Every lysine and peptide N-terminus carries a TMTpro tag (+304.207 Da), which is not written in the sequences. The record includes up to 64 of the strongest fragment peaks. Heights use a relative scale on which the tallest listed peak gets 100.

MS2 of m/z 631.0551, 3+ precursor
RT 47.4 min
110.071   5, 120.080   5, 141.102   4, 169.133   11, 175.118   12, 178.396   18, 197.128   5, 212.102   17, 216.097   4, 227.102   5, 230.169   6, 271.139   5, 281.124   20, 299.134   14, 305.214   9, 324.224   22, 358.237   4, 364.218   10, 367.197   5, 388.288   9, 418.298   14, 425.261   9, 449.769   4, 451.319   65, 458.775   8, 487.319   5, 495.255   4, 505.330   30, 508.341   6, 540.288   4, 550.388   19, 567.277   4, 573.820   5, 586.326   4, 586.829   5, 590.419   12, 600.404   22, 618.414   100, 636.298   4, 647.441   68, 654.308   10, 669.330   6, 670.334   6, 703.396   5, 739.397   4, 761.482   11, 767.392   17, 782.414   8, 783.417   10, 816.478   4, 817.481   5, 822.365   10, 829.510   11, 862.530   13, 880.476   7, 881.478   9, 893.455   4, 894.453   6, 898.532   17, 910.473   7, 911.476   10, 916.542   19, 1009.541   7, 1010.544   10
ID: ISIPNSITNPVK (firm)
Molecular formula: C73[13C]14H149N17[15N]4O24
Explained intensity: 64%
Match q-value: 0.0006
Organism: Saccharomyces cerevisiae
Observed mass: 1890.143 Da
Stretches of unproven order: P4-N5
Peak labels:
451.319 → y1
550.388 → y2
647.441 → y3
324.224 → y3^2+
761.482 → y4
862.530 → y5
418.298 → b1
505.330 → b2
618.414 → b3
829.510 → b5
916.542 → b6
487.319 → b2-H2O
600.404 → b3-H2O
898.532 → b6-H2O
590.419 → a3
169.133 → internal PV-CO
197.128 → internal PV
212.102 → internal PN
216.097 → internal TN
281.124 → internal PNS-H2O
299.134 → internal PNS
305.214 → intact tag

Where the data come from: The origin of the sample is Saccharomyces cerevisiae. The sample: strain: W303; material: cells; genotype: wild type; medium: YEPD (yeast extract, peptone, glucose); method: TMT isobaric labelling. Proteolytic enzyme: trypsin. How were the ions fragmented? By HCD.